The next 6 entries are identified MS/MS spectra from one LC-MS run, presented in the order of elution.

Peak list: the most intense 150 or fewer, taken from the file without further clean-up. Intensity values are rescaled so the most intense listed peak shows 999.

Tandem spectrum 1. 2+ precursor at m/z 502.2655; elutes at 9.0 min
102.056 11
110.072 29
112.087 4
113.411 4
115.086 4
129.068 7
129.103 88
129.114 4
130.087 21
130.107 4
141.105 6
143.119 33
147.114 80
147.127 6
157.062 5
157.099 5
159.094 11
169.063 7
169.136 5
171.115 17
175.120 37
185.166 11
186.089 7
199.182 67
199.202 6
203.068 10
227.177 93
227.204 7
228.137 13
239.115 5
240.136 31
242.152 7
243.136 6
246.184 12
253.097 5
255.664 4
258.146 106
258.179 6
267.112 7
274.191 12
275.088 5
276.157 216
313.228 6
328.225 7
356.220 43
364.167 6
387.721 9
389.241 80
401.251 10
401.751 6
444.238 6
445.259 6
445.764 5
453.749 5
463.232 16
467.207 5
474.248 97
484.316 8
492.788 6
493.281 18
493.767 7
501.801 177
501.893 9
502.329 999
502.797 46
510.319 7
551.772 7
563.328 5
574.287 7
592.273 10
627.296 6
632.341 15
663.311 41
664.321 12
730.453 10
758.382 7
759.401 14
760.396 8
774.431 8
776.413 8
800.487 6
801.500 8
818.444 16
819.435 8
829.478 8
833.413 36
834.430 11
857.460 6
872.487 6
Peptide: AVGLAESSGGR
Estimated probability: 90%
Also possible: none found
Molecular formula: C40H70N14O16; Calculated mass: 1002.5094 Da; Explained intensity: 8%; Order taken from the database: A1-V2, S7-G10
Peak assignments: y7 (663.311); y1 (175.120); y9 (833.413); a2 (143.119); b2 (171.115); y5 (463.232); b3 (228.137); imm(E) (102.056); y6 (592.273); y8-H2O (758.382); imm(R) (129.114); imm(R-NH3) (112.087)

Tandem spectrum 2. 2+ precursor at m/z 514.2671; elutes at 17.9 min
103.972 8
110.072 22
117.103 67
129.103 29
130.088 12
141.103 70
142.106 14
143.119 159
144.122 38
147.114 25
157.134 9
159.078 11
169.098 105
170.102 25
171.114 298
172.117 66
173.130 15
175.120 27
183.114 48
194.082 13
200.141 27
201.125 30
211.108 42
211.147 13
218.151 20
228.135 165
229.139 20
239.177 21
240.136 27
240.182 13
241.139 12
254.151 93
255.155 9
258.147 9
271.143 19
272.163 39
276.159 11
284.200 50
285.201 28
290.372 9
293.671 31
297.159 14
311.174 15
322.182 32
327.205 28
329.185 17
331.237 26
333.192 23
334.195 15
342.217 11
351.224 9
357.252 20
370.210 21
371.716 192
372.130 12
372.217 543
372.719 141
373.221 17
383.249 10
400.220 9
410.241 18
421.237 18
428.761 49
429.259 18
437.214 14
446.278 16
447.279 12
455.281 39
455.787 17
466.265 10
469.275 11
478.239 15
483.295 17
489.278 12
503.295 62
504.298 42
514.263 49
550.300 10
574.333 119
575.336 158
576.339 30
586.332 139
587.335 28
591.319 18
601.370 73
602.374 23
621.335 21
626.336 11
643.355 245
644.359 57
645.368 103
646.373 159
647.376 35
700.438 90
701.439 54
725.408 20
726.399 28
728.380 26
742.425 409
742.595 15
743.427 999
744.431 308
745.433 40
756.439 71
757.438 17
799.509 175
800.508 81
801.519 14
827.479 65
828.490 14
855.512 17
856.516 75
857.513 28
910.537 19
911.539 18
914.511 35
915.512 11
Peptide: DALHLAMEK
Estimated probability: 90%
Also possible: none found
Molecular formula: C44H74N12O14S; Calculated mass: 1026.5168 Da; Explained intensity: 4%; Order taken from the database: D1-A2
Peak assignments: a3 (272.163); y1-H2O (129.103); y6 (728.380); y1 (147.114); imm(H) (110.072); b6 (621.335); y5 (591.319); y7 2+ (421.237); y4 (478.239); b6 2+ (311.174); b4 (437.214); y1-NH3 (130.088); a2 (159.078); y2 (276.159); b5 (550.300); y2-H2O (258.147)
Looks chimeric with: AVIPAAGLGTR (2+), giving b2 (171.114); y1 (175.120); b3 (284.200); y3 (333.192); y4 (446.278); y5 (503.295); y6 (574.333); y7 (645.368); y8 (742.425); y9 (855.512)

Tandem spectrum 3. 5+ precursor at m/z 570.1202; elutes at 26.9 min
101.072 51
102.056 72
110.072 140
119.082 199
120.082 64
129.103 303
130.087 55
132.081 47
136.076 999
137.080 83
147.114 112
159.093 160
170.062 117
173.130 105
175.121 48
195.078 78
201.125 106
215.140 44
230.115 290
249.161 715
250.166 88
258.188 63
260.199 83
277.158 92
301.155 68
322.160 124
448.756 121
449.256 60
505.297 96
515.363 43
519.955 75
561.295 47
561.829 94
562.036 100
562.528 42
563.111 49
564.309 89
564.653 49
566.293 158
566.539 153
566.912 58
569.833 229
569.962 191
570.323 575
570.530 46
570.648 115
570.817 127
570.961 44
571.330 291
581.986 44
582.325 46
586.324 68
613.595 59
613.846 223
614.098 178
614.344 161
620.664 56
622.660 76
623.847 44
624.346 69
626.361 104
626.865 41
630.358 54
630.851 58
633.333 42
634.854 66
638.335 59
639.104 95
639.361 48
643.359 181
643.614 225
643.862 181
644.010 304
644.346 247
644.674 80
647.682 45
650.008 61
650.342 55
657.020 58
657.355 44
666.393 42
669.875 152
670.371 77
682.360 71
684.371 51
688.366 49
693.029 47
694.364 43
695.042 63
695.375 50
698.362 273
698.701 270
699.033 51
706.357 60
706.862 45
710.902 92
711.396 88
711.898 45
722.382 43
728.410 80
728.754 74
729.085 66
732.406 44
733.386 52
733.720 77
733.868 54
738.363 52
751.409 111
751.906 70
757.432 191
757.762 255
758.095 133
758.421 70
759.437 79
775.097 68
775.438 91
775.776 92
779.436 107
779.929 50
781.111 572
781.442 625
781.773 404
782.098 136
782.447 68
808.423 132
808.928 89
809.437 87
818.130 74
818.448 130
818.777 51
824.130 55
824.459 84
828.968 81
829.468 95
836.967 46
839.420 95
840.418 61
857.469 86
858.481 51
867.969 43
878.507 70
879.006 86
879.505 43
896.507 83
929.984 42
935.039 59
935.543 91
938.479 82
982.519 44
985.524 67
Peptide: YITQASGEKLVVHQLSRDDVPHLLK
Estimated probability: 90%
Also possible: none found
Molecular formula: C127H208N36O38; Calculated mass: 2845.5450 Da; Explained intensity: 35%; Order taken from the database: Y1-I2, T3-Q4, G7-E8, Q14-L23
Peak assignments: imm(Y) (136.076); a2 (249.161); y21 3+ 13C (781.442); y21 3+ (781.111); y21 3+ 13C2 (781.773); y1-H2O (129.103); y20 3+ 13C (757.762); y20 3+ (757.432); imm(H) (110.072); y20 3+ 13C2 (758.095); y1 (147.114); y13 2+ (779.436); y14 2+ 13C (829.468); y12 2+ (710.902); b2 (277.158); y16 2+ 13C (935.543); a2 13C (250.166); y23 3+ (857.469); y15 2+ 13C (879.006); imm(Y) 13C (137.080); y2 (260.199); y14 2+ (828.968); y19 3+ (728.410); y13 3+ (519.955); imm(E) (102.056); y15 2+ (878.507); TQA internal (301.155); y16 2+ (935.039); y1-NH3 (130.087); imm(Q) (101.072); y15 2+ 13C2 (879.505); y17 3+ (666.393)

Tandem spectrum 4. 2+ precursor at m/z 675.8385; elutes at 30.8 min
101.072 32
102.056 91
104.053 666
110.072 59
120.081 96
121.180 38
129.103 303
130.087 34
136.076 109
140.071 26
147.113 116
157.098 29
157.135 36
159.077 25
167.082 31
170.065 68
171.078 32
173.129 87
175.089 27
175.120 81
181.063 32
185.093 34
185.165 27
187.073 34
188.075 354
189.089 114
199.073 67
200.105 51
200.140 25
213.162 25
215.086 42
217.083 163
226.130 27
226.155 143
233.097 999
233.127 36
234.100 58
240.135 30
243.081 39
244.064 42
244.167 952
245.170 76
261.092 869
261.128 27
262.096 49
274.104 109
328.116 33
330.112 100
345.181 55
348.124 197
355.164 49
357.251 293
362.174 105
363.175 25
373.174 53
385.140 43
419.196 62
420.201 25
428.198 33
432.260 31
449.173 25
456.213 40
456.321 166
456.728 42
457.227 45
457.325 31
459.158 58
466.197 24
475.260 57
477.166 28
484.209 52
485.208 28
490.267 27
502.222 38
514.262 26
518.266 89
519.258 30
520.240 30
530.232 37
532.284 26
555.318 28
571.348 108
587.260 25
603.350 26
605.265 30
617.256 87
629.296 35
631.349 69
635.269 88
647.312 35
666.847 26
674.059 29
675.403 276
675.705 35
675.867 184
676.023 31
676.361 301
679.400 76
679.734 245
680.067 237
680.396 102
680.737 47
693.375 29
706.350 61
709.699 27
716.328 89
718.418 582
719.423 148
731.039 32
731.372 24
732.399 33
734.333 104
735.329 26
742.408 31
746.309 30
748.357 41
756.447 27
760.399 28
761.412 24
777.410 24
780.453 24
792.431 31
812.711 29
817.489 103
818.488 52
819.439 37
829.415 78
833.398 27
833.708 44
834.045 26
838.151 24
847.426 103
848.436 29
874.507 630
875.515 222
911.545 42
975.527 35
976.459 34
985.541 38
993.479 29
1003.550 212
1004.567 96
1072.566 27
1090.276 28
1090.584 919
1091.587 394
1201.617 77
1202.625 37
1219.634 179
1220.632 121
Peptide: MESEGVFDVLPK
Estimated probability: 99%
Also possible: none found
Molecular formula: C60H95N13O20S; Calculated mass: 1349.6537 Da; Explained intensity: 65%; Order taken from the database: none
Peak assignments: a2 (233.097); y2 (244.167); y10 (1090.584); b2 (261.092); imm(M) (104.053); y8 (874.507); y6 (718.418); y10 13C (1091.587); y1-H2O (129.103); y3 (357.251); y8 13C (875.515); y9 (1003.550); b3 (348.124); y11 (1219.634); y4 (456.321); ES internal (217.083); y6 13C (719.423); y2-H2O (226.155); y11 13C (1220.632); y1 (147.113); ES-CO internal (189.089); SEG internal (274.104); y5 (571.348); VFD internal (362.174); y7 (817.489); b3-H2O (330.112); imm(F) (120.081); imm(E) (102.056); y11-H2O (1201.617); y2 13C (245.170); ES-H2O internal (199.073); GVFD internal (419.196); a2 13C (234.100); b4-H2O (459.158); FDVL internal (475.260); SEGV internal (373.174); y7 13C (818.488); b2 13C (262.096); b2-H2O (243.081); y9-H2O (985.541); y11-H2O 13C (1202.625); y1-NH3 (130.087); EG internal (187.073); y4 13C (457.325); GV internal (157.098); b4 (477.166); VL-CO internal (185.165); y10-H2O (1072.566); VFD internal 13C (363.175); VL internal (213.162); GVFD internal 13C (420.201); EG-CO internal (159.077); a4 (449.173)

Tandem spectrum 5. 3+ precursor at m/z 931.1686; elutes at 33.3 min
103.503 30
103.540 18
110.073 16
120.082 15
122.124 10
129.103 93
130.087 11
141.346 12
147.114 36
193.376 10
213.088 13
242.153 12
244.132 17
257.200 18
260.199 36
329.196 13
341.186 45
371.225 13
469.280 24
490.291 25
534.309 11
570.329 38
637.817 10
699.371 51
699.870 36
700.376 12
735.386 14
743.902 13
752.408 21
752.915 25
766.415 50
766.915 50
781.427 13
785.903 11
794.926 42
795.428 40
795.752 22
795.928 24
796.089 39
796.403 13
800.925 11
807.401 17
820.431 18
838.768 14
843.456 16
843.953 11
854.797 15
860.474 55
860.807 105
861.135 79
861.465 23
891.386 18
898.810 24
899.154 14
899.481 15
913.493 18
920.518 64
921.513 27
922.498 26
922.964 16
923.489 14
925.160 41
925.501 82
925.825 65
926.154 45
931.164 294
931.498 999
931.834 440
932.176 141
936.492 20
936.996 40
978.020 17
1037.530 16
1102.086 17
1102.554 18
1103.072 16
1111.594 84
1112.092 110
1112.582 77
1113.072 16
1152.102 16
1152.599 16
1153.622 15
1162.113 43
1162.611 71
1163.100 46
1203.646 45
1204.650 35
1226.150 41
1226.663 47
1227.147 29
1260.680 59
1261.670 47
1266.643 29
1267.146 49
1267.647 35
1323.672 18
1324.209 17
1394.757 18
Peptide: PDKKTPKLDELEHGPWPSFVTEIK
Estimated probability: 99%
Also possible: none found
Molecular formula: C129H199N31O38; Calculated mass: 2790.4592 Da; Explained intensity: 47%; Order taken from the database: P6-E10, L11-E12, P17-F19, T21-E22
Peak assignments: p 3+ (931.164); y19 2+ 13C (1112.092); y22 3+ 13C (860.807); y1-H2O (129.103); y19 2+ (1111.594); p-NH3 3+ (925.501); y22 3+ 13C2 (861.135); y20 2+ 13C (1162.611); y8 (920.518); y11 (1260.680); y22 3+ (860.474); y12 2+ (699.371); b13 2+ 13C (766.915); b13 2+ (766.415); b22 2+ 13C (1267.146); b3 (341.186); y10 (1203.646); y20 2+ (1162.113); b14 2+ (794.926); p-H2O 3+ (925.160); y21 2+ (1226.150); b14 2+ 13C (795.428); b16 2+ 13C (936.996); b5 (570.329); y12 2+ 13C (699.870); y1 (147.114); y2 (260.199); y10 13C (1204.650); b22 2+ 13C2 (1267.647); b22 2+ (1266.643); y8 13C (921.513); y4 (490.291); b4 (469.280); y23 3+ (898.810); b14 2+ 13C2 (795.928); y22 3+ 13C3 (861.465); b16 2+ (936.492); KK internal (257.200); y14 2+ (820.431); b12 (1394.757); b19 2+ (1102.086); DK internal (244.132); imm(H) (110.073); y19-NH3 2+ (1103.072); b15 2+ (843.456); imm(F) (120.082); b2 (213.088); y3-H2O (371.225); y12 2+ 13C2 (700.376); y1-NH3 (130.087); b15 2+ 13C (843.953)

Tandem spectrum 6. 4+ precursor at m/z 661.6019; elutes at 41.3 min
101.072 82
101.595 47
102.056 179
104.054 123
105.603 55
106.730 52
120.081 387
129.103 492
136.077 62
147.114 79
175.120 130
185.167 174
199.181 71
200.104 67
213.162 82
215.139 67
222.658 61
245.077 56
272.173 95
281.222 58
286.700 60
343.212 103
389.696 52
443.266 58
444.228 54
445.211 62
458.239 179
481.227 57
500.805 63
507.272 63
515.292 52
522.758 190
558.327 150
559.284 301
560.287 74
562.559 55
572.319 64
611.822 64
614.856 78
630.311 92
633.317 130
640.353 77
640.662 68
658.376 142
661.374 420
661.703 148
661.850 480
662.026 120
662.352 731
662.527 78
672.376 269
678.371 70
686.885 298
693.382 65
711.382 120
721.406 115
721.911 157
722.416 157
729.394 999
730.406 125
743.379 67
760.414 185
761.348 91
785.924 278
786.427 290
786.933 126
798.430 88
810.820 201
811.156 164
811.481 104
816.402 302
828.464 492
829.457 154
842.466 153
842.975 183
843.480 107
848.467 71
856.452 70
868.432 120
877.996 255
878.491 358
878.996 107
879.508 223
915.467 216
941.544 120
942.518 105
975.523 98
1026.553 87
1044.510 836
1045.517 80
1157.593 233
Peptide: SEKEVGMQALEDSIERVIAGPEKK
Estimated probability: 90%
Also possible: none found
Molecular formula: C112H191N31O40S; Calculated mass: 2642.3585 Da; Explained intensity: 24%; Order taken from the database: S1-G6, D12-A19, G20-K23
Peak assignments: y1-H2O (129.103); y16 2+ 13C (878.491); y14 2+ 13C (786.427); y14 2+ (785.924); y16 2+ (877.996); y15 2+ 13C (842.975); imm(E) (102.056); y13 2+ 13C2 (722.416); y13 2+ 13C (721.911); y15 2+ (842.466); y5 (558.327); y14 2+ 13C2 (786.933); imm(M) (104.054); y13 2+ (721.406); y15 2+ 13C2 (843.480); y16 2+ 13C2 (878.996); b6 (630.311); b7 (761.348); imm(Q) (101.072); y1 (147.114); b8 2+ (445.211)

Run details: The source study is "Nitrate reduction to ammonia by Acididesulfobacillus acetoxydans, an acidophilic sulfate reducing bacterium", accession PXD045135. Organism of origin: Acididesulfobacillus acetoxydans. Conditions of this sample: strain: DSM 29876; material: cells; medium: anoxic basal medium with glycerol and yeast extract; time: mid-exponential phase; treatment: sulfate as electron acceptor (20 mM sulfate). The proteins were cleaved with trypsin. For these measurements the instrument was Orbitrap Exploris 480 and fragmentation was done by HCD.